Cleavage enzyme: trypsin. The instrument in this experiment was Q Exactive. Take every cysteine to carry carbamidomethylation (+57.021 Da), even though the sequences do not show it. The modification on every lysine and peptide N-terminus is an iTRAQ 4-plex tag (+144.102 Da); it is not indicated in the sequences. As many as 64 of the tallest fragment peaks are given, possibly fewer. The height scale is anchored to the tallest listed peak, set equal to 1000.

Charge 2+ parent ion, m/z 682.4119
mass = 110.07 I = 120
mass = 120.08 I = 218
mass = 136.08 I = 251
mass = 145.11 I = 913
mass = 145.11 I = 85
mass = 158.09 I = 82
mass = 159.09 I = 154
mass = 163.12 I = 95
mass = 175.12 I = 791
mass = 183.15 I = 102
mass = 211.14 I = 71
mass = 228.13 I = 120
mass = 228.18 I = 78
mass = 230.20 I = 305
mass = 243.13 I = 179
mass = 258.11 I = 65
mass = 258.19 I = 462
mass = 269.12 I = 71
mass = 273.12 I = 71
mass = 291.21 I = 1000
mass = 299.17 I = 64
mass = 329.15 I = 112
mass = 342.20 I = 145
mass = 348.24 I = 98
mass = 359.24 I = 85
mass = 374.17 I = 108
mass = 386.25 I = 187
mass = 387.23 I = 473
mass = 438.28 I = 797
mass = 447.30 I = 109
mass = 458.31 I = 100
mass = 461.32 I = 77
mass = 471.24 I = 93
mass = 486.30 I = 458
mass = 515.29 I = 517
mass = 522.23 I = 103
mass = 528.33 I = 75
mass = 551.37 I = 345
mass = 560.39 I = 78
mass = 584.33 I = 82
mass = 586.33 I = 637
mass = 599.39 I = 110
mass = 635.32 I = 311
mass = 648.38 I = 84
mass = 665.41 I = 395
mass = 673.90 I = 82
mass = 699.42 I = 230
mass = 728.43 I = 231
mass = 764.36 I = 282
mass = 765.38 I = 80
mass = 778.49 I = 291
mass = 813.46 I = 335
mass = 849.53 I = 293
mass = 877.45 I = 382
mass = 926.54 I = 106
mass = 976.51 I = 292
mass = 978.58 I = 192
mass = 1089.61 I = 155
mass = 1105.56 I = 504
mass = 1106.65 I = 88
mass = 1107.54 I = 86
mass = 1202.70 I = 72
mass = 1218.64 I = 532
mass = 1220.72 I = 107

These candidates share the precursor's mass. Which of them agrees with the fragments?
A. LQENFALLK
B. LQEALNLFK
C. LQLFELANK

Final answer: B, LQEALNLFK. The b and y ion matches total 7 for A, 14 for B and 5 for C.

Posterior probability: 99%
Identified fragments: 120.08 imm. F, 145.11 tag ion, 228.13 internal-LN, 230.20 a1, 258.11 internal-QE, 258.19 b1, 291.21 y1, 299.17 internal-ALN, 329.15 internal-QEA, 386.25 b2, 438.28 y2, 515.29 b3, 551.37 y3, 586.33 b4, 648.38 y4-NH3, 665.41 y4, 673.90 precursor-NH3 2+, 699.42 b5, 778.49 y5, 813.46 b6, 849.53 y6, 926.54 b7, 978.58 y7, 1089.61 y8-NH3